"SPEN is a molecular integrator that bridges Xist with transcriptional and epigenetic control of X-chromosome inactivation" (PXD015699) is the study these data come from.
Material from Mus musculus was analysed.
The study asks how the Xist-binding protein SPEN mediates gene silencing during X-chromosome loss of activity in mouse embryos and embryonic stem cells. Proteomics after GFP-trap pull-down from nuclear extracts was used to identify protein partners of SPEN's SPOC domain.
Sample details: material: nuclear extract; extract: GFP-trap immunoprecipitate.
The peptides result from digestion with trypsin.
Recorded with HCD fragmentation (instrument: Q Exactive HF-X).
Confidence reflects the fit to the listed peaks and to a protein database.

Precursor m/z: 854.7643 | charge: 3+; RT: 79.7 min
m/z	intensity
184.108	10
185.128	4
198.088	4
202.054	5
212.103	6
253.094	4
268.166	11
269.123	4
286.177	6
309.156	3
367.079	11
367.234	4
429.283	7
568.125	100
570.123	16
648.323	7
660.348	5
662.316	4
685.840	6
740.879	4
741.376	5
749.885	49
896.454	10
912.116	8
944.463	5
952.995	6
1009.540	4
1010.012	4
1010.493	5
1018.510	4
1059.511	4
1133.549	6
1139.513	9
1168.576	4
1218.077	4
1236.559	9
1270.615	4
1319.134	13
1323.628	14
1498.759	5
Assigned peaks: y(8) at 1018.510, y(16)++ at 896.454, y(17)++ at 952.995, y(18)++ at 1009.540, y(17)-NH3++ at 944.463, b(3)-H2O at 198.088, b(4)-H2O at 269.123
Best candidate: GASAEELLAQSLSSSLLEEKEENK
Conf.: 0.60
Lower-ranked matches: something unlisted - 0.40
Observed mass: 2561.271 Da